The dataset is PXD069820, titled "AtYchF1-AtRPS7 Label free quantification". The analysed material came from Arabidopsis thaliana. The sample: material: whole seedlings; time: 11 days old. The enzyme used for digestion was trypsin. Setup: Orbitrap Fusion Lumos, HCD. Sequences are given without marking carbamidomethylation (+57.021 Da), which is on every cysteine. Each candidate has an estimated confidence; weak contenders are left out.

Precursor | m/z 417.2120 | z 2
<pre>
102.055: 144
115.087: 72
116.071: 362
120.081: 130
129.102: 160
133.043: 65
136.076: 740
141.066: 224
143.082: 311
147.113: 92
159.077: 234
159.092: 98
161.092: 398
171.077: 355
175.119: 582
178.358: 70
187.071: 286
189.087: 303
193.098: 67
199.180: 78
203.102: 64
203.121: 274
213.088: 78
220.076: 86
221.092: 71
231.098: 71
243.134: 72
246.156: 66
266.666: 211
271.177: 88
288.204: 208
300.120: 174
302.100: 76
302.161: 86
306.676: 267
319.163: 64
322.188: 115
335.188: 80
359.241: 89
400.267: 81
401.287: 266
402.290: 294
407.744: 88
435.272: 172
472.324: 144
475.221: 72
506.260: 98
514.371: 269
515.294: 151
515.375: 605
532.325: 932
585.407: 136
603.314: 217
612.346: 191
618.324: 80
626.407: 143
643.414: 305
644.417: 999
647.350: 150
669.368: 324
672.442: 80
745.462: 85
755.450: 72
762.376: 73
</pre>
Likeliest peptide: ADDPLFR
Posterior probability: 0.99
Modified residues: none
Chemical formula: C37H56N10O12
Calculated monoisotopic mass: 832.4079 Da
Precursor error: +1.8 ppm
Share of listed intensity explained: 24%
Backbone bonds with an ion: 6 of 6
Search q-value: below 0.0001
Precursor neutral mass: 832.409 Da
Order not shown by the fragments: none
Labelled peaks:
immonium F 120.081
a2+ 159.077
y1+ 175.119
b2+ 187.071
y4++ 266.666
b3+ 302.100
y2+ 322.188
y3+ 435.272
y4-NH3+ 515.294
y4+ 532.325
y5+ 647.350
y6+ 762.376